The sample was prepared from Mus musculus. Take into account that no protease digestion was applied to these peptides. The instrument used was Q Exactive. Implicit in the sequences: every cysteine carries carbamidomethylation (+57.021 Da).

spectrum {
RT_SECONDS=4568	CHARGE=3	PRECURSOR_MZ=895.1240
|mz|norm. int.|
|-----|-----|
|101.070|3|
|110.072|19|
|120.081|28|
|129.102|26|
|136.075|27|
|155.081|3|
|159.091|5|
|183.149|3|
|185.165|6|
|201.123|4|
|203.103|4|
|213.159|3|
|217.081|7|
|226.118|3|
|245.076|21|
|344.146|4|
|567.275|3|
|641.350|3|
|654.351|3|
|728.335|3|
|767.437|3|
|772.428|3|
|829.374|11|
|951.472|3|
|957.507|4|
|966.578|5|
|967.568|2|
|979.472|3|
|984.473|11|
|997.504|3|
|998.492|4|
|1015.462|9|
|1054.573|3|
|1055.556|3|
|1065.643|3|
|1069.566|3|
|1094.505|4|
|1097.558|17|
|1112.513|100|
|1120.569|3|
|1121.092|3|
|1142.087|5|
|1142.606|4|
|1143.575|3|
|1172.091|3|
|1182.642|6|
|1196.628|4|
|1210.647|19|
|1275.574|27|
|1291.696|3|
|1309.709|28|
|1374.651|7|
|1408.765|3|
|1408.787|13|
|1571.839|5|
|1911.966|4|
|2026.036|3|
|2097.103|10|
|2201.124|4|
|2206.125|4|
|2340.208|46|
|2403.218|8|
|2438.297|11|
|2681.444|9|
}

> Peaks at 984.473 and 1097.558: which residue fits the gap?
For a gap of 113.085, the match is leucine or isoleucine (L/I), with residue mass 113.084.

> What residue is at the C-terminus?
The residue is aspartate (D).

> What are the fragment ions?
728.34: y5, 829.37: y6 +T, 1015.46: y7 +W, 1112.51: y8 +P, 1275.57: y9 +Y, 1374.65: y10 +V, 2097.10: y17, 1142.09: y19++ +GE, 2340.21: y20 +G, 245.08: b2 +DE, 344.15: b3 +V, 984.47: b10, 1097.56: b11 +L, 1210.65: b12 +L, 1309.71: b13 +V, 1408.79: b14 +V, 1571.84: b15 +Y, 2403.22: b21, 1094.51: y8-H2O, 1291.70: b13-H2O, 217.08: a2, 1069.57: a11, 1182.64: a12, 185.17: int(LV-CO), 213.16: int(LV), 101.07: imm Q, 120.08: imm F, 136.08: imm Y, 159.09: imm W

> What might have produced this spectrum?
DEVGGEALGRLLVVYPWTQRYFD (0.99)

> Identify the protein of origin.
Hemoglobin subunit beta-2 (Hbb-b2, P02089), residues 22 to 44; it is shared, with other genes numbering 5.

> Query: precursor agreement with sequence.
Since the calculated m/z is 895.1220, the error works out to +2.2 ppm.

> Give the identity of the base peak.
You are looking at y8 at m/z 1112.513, which corresponds to the last 8 residues (PWTQRYFD), charge 1+.

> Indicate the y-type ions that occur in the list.
y5, y6, y7, y8, y9, y10, y17, y19 and y20.